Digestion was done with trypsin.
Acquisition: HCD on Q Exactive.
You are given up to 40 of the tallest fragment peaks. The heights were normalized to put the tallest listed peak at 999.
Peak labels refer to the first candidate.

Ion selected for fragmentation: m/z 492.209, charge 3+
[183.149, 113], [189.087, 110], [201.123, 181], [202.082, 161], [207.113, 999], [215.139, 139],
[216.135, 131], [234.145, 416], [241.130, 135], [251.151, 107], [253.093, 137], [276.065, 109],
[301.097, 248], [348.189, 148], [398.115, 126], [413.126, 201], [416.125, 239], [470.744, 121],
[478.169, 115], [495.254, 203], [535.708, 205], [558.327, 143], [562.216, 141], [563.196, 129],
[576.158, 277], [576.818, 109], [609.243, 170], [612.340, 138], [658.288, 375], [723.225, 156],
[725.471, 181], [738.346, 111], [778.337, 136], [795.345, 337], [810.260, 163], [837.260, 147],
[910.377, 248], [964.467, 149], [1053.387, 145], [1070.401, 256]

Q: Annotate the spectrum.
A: 234.145 -> y2 +SK, 348.189 -> y3 +N, 495.254 -> y4 +F, 658.288 -> y5 +M(+31.99), 795.345 -> y6 +H, 910.377 -> y7 +D, 1070.401 -> y8 +C(+57.02), 535.708 -> y8++, 609.243 -> y9++ +F, 216.135 -> y2-H2O, 1053.387 -> y8-NH3, 413.126 -> int(C(+57.02)DH), 416.125 -> int(DHM(+31.99)), 563.196 -> int(DHM(+31.99)F), 576.158 -> int(C(+57.02)DHM(+31.99))

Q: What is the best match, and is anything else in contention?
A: VASFC(+57.02)DHM(+31.99)FNSK
Estimated confidence: good